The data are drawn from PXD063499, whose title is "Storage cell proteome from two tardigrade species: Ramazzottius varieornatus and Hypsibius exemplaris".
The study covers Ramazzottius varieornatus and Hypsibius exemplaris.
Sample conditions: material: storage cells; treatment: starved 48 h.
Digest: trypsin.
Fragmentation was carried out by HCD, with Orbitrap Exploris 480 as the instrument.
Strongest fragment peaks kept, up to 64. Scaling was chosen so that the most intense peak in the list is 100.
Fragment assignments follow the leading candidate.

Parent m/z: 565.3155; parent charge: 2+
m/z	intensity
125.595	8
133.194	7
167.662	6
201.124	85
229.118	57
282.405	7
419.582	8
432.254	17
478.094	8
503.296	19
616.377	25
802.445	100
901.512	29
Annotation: 432.254 is y4 | 503.296 is y5 | 616.377 is y6 | 802.445 is y8 | 901.512 is y9 | 229.118 is b2 | 201.124 is a2
Peptide: DLVGELASAVR (prob. 0.99)
Modified residues: none
Theoretical neutral mass: 1128.6139 Da
Mass error: +2.3 ppm
Matched intensity: 88%
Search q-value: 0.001
Source protein: Putative alpha-L-fucosidase (RvY_02084-1, A0A1D1UT51)
Location: 156-166
Order taken from the database: D1-L2, G4-E5, S8-R11